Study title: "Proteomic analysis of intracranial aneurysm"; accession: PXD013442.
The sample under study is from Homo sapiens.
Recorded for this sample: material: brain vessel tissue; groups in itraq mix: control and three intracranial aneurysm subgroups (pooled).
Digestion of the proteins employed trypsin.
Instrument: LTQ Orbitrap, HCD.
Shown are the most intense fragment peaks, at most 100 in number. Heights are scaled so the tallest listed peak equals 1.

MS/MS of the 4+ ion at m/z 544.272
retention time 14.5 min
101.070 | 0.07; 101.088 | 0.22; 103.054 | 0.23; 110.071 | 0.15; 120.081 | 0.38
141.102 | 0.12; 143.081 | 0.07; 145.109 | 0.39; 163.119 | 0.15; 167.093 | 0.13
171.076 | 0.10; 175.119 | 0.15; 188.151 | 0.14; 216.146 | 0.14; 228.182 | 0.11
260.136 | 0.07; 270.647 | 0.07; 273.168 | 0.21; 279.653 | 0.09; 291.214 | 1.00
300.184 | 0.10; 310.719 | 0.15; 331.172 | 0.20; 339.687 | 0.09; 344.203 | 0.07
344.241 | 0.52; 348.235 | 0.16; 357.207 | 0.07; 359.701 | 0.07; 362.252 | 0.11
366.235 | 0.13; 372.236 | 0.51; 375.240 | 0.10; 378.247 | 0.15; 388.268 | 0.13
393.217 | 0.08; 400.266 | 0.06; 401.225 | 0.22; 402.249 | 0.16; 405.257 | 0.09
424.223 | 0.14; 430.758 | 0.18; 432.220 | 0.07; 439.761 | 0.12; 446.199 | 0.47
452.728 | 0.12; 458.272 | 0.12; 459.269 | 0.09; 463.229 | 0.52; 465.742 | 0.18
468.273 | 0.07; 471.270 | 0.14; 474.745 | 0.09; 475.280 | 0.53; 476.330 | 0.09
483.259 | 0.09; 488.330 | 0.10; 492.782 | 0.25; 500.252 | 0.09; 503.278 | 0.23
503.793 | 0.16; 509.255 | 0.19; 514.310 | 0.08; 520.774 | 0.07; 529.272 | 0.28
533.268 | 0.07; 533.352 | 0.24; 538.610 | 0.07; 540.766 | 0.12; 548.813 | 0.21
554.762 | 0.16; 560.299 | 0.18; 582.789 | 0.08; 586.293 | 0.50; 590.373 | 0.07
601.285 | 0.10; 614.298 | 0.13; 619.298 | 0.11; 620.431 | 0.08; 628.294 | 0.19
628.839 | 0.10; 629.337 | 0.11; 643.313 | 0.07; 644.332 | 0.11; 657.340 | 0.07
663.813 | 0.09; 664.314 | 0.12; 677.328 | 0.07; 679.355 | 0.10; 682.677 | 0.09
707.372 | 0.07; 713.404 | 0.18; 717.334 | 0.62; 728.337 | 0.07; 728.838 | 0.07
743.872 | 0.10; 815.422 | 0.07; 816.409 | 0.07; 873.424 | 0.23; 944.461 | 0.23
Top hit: [iTRAQ4plex]-ADDK[iTRAQ4plex]ETC[Carbamidomethyl]FAEEGK[Glutaryl]K[iTRAQ4plex] 70%
Measured neutral mass: 2173.059 Da
Fragment assignments:
120.081  imm F
145.109  cleaved tag
188.151  a1
216.146  b1
291.214  y1
331.172  b2
359.701  b4²⁺
424.223  b5²⁺
446.199  b3
465.742  b6-H2O²⁺
474.745  b6²⁺
554.762  b7²⁺
628.294  b8²⁺
663.813  b9²⁺
664.314  y9²⁺
728.337  b10²⁺
728.838  y10²⁺